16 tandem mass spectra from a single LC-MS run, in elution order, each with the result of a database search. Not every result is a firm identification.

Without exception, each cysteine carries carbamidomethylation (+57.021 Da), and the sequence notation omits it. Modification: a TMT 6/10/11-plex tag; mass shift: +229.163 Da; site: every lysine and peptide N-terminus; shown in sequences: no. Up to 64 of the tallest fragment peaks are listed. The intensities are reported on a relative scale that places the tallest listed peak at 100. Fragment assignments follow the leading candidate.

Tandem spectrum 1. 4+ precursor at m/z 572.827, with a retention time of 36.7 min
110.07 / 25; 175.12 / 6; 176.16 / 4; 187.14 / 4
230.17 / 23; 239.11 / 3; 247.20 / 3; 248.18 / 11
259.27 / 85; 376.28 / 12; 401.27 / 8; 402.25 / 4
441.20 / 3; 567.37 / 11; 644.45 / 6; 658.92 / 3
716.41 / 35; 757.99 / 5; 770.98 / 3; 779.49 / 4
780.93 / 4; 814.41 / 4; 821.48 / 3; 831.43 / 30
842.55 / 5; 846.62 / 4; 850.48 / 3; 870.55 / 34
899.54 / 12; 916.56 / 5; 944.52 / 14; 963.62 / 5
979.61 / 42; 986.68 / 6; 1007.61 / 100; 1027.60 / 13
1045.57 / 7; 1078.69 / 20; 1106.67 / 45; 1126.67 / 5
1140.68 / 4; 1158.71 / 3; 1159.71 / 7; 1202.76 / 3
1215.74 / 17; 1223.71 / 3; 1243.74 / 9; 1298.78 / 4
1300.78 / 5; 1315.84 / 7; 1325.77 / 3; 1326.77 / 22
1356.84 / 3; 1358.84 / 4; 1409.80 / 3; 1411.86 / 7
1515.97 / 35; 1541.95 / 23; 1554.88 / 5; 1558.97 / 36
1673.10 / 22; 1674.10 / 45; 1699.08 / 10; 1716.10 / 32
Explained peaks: y1 (175.12); y4 (402.25); y8 (716.41); y9 (831.43); y10 (944.52); y11 (1045.57); b2 (644.45); b4 (870.55); b5 (1007.61); b6 (1106.67); b7 (1243.74); y9-NH3 (814.41); b8-H2O (1326.77); b10-H2O (1554.88); a4 (842.55); a5 (979.61); a6 (1078.69); a7 (1215.74); imm H (110.07); tag ion (230.17)
Hits:
- GKPEHVHTLN(deam)GSGLAVGR, probability 0.99
Matched intensity: 49%

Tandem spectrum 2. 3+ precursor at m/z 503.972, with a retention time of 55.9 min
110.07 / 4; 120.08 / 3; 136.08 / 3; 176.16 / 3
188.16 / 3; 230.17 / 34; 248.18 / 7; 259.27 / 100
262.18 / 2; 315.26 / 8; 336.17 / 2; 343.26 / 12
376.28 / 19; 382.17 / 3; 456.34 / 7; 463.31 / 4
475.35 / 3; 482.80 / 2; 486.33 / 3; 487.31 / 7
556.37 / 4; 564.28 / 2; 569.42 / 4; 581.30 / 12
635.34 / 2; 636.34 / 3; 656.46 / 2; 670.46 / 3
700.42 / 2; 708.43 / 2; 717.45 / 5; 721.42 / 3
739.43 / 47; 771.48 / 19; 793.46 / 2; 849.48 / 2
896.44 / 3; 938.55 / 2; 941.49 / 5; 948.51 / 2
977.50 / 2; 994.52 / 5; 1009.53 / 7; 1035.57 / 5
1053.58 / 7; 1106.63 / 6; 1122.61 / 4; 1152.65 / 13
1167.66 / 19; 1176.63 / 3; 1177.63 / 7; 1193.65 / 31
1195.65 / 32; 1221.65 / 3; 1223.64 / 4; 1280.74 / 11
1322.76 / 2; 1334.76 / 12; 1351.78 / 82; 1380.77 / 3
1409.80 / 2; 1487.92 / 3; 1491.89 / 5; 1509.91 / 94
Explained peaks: y1 (376.28); y2 (475.35); y4 (717.45); y6 (941.49); y8 (1167.66); b1 (343.26); b2 (456.34); b3 (569.42); b4 (656.46); b5 (793.46); b7 (1035.57); y4-NH3 (700.42); a1 (315.26); precursor (1509.91); tag ion (230.17)
Hits:
- IILSDQNVK, carrying a sodium ion in place of a proton (+21.982 Da) at an undetermined site, probability 0.40
- other, probability 0.60

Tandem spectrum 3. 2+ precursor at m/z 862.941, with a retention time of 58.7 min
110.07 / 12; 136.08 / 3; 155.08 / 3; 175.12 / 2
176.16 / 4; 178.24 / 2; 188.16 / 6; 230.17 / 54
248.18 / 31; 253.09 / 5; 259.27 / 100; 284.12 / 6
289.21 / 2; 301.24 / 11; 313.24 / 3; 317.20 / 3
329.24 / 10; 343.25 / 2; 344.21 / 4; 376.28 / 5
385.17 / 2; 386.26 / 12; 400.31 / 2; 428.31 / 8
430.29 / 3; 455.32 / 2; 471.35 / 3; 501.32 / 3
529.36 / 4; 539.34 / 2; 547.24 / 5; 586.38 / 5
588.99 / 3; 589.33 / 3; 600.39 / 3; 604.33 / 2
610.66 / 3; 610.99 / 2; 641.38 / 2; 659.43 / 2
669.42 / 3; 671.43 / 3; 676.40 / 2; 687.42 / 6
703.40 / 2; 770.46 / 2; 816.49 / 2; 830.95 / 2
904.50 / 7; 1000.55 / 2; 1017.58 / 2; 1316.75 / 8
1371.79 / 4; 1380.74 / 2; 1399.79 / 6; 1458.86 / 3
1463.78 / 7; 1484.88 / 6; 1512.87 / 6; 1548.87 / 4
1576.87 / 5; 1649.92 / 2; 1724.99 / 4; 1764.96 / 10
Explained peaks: y1 (175.12); b1 (317.20); b4 (604.33); b5 (703.40); b6 (816.49); a1 (289.21); tag ion (230.17)
Hits:
- SGMVVIPCSEM(ox)LR at M+1, probability 0.50
- other, probability 0.50

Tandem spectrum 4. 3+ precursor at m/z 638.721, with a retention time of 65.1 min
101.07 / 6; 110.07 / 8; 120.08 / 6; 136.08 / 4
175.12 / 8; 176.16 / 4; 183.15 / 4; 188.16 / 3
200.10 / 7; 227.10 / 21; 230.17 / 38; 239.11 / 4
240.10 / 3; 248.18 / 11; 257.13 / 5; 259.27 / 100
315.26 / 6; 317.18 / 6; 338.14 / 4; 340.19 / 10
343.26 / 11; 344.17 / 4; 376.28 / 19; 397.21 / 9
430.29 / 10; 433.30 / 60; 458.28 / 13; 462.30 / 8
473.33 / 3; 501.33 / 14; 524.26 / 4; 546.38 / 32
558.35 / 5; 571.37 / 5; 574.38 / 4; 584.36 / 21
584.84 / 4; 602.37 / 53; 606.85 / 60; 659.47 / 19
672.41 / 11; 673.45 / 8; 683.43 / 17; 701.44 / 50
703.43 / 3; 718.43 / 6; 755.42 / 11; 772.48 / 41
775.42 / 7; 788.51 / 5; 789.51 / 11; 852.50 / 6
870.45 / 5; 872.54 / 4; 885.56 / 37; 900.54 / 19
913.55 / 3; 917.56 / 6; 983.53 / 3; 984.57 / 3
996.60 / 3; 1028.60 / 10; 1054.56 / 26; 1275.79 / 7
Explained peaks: y1 (376.28); y2 (433.30); y3 (546.38); y4 (659.47); y5 (788.51); y6 (885.56); b1 (343.26); b2 (430.29); b3 (501.33); b4 (602.37); b5 (701.44); b6 (772.48); b7 (900.54); b8 (1028.60); y7-NH3 (996.60); b4-H2O (584.36); b5-H2O (683.43); a1 (315.26); a3 (473.33); a4 (574.38); a5 (673.45); a7 (872.54); internal AQ (200.10); internal PE (227.10); internal QQ (257.13); internal PEL (340.19); imm Q (101.07); tag ion (230.17); y5 13C (789.51)
Hits:
- LSATVAQQPELIGK at M+1, probability 0.99
Matched intensity: 59%

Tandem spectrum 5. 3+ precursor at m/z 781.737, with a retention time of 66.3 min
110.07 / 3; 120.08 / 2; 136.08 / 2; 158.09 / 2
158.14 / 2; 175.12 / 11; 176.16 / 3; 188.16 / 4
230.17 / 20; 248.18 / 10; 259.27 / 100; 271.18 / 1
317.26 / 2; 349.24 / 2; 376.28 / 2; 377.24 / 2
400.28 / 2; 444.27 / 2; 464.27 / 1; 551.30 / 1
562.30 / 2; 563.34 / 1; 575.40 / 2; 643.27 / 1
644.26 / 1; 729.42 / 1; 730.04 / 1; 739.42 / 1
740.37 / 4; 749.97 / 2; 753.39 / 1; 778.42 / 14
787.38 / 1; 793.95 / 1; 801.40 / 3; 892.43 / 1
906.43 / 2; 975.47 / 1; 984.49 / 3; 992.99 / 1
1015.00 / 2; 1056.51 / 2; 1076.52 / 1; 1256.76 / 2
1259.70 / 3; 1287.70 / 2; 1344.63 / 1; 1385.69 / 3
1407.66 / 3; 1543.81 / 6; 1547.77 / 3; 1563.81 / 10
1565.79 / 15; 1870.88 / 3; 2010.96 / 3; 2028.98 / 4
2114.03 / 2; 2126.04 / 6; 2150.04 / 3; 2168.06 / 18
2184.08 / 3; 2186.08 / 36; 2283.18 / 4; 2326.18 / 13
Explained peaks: y1 (175.12); y6 (778.42); y8 (1056.51); b1 (377.24); b2 (464.27); b3 (551.30); b5 (801.40); b7 (1287.70); b9 (1565.79); y1-NH3 (158.09); y2-NH3 (271.18); y14-NH3++ (975.47); b9-H2O (1547.77); a1 (349.24); a7 (1259.70); imm F (120.08); imm Y (136.08); tag ion (230.17)
Hits:
- FSSLDKEYDFQQSIR plus a sodium ion in place of a proton (+21.982 Da), site not determined, probability 0.90

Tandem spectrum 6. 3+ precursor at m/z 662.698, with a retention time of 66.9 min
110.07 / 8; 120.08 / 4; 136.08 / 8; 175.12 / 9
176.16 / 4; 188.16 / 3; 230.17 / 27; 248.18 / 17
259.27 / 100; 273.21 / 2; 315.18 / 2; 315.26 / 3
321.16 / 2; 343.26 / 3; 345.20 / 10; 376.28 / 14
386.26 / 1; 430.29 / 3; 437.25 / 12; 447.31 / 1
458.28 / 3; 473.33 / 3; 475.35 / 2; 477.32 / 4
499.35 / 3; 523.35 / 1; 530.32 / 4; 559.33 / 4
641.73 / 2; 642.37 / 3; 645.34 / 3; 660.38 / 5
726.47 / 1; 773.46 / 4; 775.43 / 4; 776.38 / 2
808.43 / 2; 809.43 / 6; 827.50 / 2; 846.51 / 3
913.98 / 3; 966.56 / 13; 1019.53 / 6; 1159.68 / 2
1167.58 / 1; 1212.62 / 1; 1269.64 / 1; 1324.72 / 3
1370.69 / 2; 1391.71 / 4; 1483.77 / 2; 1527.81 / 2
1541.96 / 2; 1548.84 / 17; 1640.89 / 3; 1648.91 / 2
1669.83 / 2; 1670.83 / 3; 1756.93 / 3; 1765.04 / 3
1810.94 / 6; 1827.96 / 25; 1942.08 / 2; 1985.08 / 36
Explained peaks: y1 (175.12); y3 (437.25); y6 (966.56); y8 (1212.62); y11 (1527.81); y12 (1640.89); b1 (345.20); b2 (458.28); b3 (559.33); b4 (660.38); b5 (773.46); b7 (1019.53); b10 (1548.84); y2-NH3 (321.16); b4-H2O (642.37); a2 (430.29); precursor (1985.08); internal DKG (530.32); internal DKGD (645.34); imm Y (136.08); tag ion (230.17)
Hits:
- DITTLMDKGDVYR at M+1, probability 0.99
Matched intensity: 40%

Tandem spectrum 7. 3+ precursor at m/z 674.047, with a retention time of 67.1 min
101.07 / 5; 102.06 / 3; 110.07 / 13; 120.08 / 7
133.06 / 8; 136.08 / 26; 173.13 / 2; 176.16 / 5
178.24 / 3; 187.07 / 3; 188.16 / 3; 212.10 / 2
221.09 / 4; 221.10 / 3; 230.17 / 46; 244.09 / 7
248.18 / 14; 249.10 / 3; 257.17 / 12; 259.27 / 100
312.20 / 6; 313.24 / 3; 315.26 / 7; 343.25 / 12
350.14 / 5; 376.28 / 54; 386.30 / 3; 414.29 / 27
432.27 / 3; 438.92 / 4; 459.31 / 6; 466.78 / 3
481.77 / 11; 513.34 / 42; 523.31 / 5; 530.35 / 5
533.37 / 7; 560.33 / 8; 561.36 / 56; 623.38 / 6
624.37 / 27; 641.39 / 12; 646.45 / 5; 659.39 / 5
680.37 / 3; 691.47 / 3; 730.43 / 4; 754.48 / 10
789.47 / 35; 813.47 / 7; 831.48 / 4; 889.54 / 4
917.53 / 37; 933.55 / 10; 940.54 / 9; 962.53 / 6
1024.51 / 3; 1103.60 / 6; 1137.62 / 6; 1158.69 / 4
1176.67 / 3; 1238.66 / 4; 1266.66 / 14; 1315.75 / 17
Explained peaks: y1 (376.28); y2 (513.34); y2++ (257.17); y3 (641.39); y4 (754.48); y6 (940.54); y7 (1103.60); b1 (343.25); b2 (414.29); b3 (561.36); b5 (789.47); b6 (917.53); b8 (1137.62); b9 (1266.66); y3-H2O (623.38); y3-NH3 (624.37); a1 (315.26); a2 (386.30); a3 (533.37); a6 (889.54); a9 (1238.66); internal GE (187.07); internal YG (221.09); internal N(deam)Q (244.09); internal YGE (350.14); imm Q (101.07); imm E (102.06); imm H (110.07); imm F (120.08); imm Y (136.08); tag ion (230.17)
Hits:
- LAFIN(deam)QYGEIQHK, probability 0.95
Matched intensity: 65%

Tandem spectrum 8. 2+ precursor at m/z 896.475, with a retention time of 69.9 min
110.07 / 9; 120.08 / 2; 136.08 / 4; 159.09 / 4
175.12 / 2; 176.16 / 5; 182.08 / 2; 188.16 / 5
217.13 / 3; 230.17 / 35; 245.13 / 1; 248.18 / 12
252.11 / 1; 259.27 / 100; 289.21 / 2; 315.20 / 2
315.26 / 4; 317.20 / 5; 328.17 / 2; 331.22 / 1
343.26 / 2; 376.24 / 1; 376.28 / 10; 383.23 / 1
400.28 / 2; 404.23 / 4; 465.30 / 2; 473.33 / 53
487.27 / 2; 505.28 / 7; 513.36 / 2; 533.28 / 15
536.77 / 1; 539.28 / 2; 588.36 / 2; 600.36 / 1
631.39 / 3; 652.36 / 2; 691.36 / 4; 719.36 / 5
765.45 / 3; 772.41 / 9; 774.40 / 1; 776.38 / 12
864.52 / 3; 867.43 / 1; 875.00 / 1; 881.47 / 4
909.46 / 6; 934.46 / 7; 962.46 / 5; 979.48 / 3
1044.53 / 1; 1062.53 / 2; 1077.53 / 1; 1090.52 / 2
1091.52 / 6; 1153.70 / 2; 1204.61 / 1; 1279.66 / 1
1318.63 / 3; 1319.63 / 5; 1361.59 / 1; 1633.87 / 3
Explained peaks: y1 (376.28); y2 (473.33); y3 (588.36); b1 (317.20); b2 (404.23); b3 (533.28); b4 (719.36); b5 (776.38); b6 (962.46); b7 (1090.52); b9 (1318.63); a1 (289.21); a2 (376.24); a3 (505.28); a4 (691.36); a6 (934.46); a7 (1062.53); imm W (159.09); tag ion (230.17); b7 13C (1091.52); b9 13C (1319.63)
Hits:
- SSEWGWQIDPK at M+1, probability 0.80
- SSEWGWQ(deam)IDPK, probability 0.05
The extra dalton could be deamidation or an isotope peak.

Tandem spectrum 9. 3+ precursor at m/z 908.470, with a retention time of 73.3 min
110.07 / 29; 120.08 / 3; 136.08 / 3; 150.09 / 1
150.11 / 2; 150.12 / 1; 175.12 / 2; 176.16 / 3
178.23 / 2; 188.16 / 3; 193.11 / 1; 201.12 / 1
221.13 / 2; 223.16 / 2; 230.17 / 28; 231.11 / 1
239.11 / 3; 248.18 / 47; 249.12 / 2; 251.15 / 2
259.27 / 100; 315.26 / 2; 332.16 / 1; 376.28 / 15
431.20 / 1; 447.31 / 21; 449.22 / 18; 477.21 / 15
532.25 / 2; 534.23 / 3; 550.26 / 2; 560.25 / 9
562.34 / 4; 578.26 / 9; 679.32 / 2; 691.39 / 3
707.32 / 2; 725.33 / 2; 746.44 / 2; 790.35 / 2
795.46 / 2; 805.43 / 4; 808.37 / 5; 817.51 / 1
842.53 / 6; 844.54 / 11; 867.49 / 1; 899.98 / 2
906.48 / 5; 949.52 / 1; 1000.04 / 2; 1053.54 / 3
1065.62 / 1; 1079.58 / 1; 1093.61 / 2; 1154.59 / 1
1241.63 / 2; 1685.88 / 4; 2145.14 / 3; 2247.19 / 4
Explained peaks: y1 (376.28); y2 (447.31); y3 (562.34); y4 (691.39); y5 (805.43); y6 (906.48); y7 (1053.54); y9 (1241.63); imm H (110.07); imm F (120.08); tag ion (230.17)
Hits:
- Q(-nh3)DLHTFTVLSQSTFTNEDAK, probability 0.20
- QDLHTFTVLSQ(-nh3)STFTNEDAK, probability 0.20
- other, probability 0.60
Localization is not certain.

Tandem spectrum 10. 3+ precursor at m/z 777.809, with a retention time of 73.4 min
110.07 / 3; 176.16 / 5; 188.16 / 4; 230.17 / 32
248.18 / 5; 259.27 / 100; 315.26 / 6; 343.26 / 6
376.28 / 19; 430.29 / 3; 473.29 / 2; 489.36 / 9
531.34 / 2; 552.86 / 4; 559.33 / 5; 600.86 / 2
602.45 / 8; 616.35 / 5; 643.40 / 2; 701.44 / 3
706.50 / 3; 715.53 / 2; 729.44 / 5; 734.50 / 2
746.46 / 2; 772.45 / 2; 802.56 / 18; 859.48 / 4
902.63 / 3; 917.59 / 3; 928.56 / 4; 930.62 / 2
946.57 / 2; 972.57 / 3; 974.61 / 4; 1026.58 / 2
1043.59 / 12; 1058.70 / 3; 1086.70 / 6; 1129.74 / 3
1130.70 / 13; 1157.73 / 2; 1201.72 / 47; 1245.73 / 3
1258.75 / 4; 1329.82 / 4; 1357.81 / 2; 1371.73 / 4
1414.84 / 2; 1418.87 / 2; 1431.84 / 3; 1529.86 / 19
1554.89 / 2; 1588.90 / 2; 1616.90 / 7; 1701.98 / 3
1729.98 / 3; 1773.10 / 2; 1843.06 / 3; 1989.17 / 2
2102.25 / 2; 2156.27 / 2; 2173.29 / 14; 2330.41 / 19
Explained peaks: y1 (376.28); y2 (489.36); y3 (602.45); y4 (715.53); y5 (802.56); y6 (917.59); y7 (974.61); y9 (1130.70); y10 (1245.73); y13 (1773.10); y15 (1989.17); b1 (343.26); b2 (430.29); b3 (559.33); b4 (616.35); b5 (729.44); b6 (1086.70); b7 (1201.72); b8 (1258.75); b9 (1357.81); b10 (1414.84); b11 (1529.86); b12 (1616.90); b13 (1729.98); b14 (1843.06); a1 (315.26); a3 (531.34); a5 (701.44); a6 (1058.70); a9 (1329.82); a12 (1588.90); a13 (1701.98); internal KN(deam) (473.29); internal GIKN(deam) (643.40); tag ion (230.17)
Hits:
- LSEGIKN(deam)GVGN(deam)SILIK, probability 0.99
Matched intensity: 55%

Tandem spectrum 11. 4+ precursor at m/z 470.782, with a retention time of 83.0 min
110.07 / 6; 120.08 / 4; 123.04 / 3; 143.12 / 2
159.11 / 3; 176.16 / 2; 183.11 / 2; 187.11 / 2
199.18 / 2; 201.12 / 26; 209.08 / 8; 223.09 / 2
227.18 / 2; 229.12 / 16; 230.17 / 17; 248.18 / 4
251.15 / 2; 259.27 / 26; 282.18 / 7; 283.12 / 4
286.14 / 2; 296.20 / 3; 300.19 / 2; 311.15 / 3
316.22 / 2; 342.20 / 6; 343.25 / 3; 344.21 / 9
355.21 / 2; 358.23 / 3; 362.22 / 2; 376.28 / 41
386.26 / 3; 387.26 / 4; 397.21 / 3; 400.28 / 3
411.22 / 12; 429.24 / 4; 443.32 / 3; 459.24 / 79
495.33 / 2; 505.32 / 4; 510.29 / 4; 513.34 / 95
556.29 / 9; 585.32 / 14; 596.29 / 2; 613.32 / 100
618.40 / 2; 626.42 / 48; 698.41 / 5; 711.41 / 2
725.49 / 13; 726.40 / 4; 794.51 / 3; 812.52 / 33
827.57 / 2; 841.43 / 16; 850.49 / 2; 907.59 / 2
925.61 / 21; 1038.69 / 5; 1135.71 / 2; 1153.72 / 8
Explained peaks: y1 (376.28); y2 (513.34); y3 (626.42); y4 (725.49); y5 (812.52); y6 (925.61); y7 (1038.69); y8 (1153.72); b1 (344.21); b2 (459.24); b3 (556.29); b4 (613.32); b5 (726.40); b6 (841.43); y2-H2O (495.33); y5-H2O (794.51); y6-H2O (907.59); y8-H2O (1135.71); b4-NH3 (596.29); a1 (316.22); a4 (585.32); a5 (698.41); internal SV-CO (159.11); internal LS-H2O (183.11); internal SV (187.11); internal IL-CO (199.18); internal LS (201.12); internal IL (227.18); internal ID (229.12); internal IH (251.15); internal LSV-H2O (282.18); internal GID (286.14); internal LSV (300.19); internal IDI (342.20); internal DILS (429.24); imm H (110.07); tag ion (230.17)
Hits:
- NDPGIDILSVIHK at M+1, probability 0.99
Matched intensity: 84%

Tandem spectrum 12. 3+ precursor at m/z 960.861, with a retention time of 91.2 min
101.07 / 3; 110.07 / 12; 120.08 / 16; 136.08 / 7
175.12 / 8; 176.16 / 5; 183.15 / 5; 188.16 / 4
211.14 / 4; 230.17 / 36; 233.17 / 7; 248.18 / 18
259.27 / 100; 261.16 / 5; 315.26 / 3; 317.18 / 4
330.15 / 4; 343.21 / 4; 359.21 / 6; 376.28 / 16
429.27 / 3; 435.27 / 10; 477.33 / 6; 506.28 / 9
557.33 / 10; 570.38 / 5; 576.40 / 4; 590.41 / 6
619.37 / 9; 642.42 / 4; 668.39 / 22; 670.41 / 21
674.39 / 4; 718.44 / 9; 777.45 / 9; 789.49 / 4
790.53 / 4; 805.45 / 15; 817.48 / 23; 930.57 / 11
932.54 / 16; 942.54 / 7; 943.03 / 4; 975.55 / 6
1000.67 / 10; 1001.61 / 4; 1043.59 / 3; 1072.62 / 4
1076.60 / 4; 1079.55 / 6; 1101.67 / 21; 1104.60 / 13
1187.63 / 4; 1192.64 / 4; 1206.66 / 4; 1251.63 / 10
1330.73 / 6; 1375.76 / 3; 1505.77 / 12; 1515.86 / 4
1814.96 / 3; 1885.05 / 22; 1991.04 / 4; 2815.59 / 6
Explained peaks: y1 (376.28); y3 (576.40); b1 (359.21); b2 (506.28); b3 (619.37); b4 (718.44); b6 (932.54); y17-CH4SO (1885.05); b16-H2O (1814.96); b18-CH4SO (1991.04); imm H (110.07); imm F (120.08); tag ion (230.17)
Hits:
- EFIVVDPM(ox)LATGGSAVEAIHSLK, carrying a sodium ion in place of a proton (+21.982 Da) at an undetermined site, probability 0.40
- other, probability 0.60

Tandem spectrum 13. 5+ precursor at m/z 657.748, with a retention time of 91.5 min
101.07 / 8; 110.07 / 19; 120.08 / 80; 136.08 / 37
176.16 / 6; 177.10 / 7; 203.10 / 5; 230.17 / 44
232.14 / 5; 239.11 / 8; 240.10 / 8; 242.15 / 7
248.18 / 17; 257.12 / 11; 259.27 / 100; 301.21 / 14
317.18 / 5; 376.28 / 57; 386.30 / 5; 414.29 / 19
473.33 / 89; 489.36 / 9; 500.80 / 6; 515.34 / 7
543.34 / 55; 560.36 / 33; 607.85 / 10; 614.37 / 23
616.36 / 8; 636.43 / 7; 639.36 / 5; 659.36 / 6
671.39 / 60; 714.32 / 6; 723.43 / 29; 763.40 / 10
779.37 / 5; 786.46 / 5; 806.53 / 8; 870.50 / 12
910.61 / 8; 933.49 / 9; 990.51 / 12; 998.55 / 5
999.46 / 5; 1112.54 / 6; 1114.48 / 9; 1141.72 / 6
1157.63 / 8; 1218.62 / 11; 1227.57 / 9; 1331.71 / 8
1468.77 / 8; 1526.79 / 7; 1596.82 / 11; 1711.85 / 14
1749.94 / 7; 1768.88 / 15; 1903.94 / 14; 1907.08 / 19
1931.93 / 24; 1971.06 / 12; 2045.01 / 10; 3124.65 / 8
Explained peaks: y1 (376.28); y2 (473.33); y3 (560.36); y4 (723.43); y5 (870.50); y6 (998.55); b1 (301.21); b2 (414.29); b3 (543.34); b4 (614.37); b5 (671.39); b7 (933.49); b8 (990.51); b10 (1218.62); b11 (1331.71); b12 (1468.77); b13++ (763.40); b14 (1596.82); b15 (1711.85); b16 (1768.88); b17 (1931.93); b18 (2045.01); a2 (386.30); a3 (515.34); a17 (1903.94); internal IQ (242.15); internal QQ (257.12); imm Q (101.07); imm H (110.07); imm F (120.08); imm Y (136.08); tag ion (230.17)
Hits:
- AIEAGFDGVEIHGAN(deam)GYLIQQFYSPK at M+1, probability 0.90
Matched intensity: 69%

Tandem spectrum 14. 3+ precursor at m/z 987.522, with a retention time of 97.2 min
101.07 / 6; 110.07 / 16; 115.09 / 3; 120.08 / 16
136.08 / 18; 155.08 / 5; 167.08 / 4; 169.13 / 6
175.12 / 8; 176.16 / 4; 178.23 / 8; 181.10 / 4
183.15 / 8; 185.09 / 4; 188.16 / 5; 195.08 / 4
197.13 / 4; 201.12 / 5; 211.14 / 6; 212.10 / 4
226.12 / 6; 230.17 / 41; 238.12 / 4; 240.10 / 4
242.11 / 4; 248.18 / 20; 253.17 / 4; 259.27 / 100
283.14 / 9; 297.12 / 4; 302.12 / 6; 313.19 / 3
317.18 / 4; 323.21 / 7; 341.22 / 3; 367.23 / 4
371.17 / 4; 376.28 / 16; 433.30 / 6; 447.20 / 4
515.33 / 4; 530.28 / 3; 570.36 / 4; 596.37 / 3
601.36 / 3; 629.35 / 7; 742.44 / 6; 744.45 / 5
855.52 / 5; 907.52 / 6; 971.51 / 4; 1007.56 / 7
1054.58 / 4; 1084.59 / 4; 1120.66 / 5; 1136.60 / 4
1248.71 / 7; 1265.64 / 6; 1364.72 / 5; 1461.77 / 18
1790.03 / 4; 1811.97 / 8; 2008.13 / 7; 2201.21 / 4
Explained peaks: y1 (376.28); y2 (433.30); y3 (596.37); y6 (1007.56); b6 (744.45); b7 (907.52); b8 (1054.58); imm Q (101.07); imm F (120.08); imm Y (136.08); tag ion (230.17)
Hits:
- AVSVTGYFPALQEEETYTFYGK at M+2, probability 0.75
- other, probability 0.25

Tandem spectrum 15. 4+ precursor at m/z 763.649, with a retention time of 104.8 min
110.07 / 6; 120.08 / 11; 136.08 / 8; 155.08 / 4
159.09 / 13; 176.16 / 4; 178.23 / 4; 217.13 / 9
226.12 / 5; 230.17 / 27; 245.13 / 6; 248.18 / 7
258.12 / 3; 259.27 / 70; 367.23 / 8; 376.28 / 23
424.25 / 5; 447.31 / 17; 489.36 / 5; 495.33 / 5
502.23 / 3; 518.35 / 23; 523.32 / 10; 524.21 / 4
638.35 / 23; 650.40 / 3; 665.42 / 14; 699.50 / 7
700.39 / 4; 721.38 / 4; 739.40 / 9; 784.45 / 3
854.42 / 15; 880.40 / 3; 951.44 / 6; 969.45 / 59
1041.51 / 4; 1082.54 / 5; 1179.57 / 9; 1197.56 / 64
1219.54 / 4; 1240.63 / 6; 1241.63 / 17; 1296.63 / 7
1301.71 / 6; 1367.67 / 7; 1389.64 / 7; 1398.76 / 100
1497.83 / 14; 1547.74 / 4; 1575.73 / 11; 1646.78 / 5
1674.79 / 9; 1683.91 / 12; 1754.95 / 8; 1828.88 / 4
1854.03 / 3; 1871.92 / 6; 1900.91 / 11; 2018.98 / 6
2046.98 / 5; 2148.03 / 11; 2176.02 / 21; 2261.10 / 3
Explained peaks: y1 (376.28); y2 (447.31); y3 (518.35); y4 (665.42); b1 (367.23); b2 (424.25); b3 (523.32); b4 (638.35); b5 (739.40); b16 (1900.91); b5-H2O (721.38); a3 (495.33); internal PGA (226.12); internal PGAFE (502.23); imm H (110.07); imm F (120.08); imm W (159.09); tag ion (230.17)
Hits:
- HGVDTNDIDVAWVPGAFEIPFAAK with an aluminium ion in place of three protons (+23.958 Da); the site is not settled, probability 0.40
- other, probability 0.60

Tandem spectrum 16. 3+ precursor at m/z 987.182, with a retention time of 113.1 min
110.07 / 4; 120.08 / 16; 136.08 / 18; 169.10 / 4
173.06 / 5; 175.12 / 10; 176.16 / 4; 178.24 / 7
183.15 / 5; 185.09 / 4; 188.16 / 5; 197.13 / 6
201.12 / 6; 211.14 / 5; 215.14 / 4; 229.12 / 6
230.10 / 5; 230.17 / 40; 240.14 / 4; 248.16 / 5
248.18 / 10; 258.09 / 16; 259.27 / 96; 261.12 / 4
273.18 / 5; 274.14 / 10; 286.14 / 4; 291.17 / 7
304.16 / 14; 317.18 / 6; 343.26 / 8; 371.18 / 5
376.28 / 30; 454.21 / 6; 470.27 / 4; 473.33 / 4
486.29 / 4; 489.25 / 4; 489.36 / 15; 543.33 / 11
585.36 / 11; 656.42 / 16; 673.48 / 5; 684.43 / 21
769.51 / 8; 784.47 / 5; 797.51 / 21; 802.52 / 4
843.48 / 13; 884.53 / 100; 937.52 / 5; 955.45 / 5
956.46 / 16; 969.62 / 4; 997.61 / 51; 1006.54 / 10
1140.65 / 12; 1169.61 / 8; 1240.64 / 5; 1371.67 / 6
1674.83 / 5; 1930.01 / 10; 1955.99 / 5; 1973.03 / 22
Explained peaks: y1 (175.12); y2 (304.16); y7 (955.45); b2 (486.29); b3 (585.36); b4 (684.43); b5 (797.51); b8 (1140.65); imm F (120.08); imm Y (136.08); tag ion (230.17); y7 13C (956.46)
Hits:
- QQVVLLDDVFSITQ(deam)SVPYYLDER at M+2, probability 0.40
- QQVVLLDDVFSITQSVPYYLDER at M+3, probability 0.25
- other, probability 0.35
The extra dalton could be deamidation or an isotope peak.

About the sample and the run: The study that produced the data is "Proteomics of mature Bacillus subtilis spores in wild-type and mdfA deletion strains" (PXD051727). Organism of origin: Bacillus subtilis PY79. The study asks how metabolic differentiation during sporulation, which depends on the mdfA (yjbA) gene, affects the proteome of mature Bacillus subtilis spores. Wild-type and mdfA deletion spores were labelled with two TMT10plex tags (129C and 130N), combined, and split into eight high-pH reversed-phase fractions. Conditions of this sample: strain: PY79; material: mature spores; extract: high pH reversed-phase peptide fraction; fraction: 5. Proteolytic enzyme: trypsin. The mass spectrometer was Orbitrap Fusion.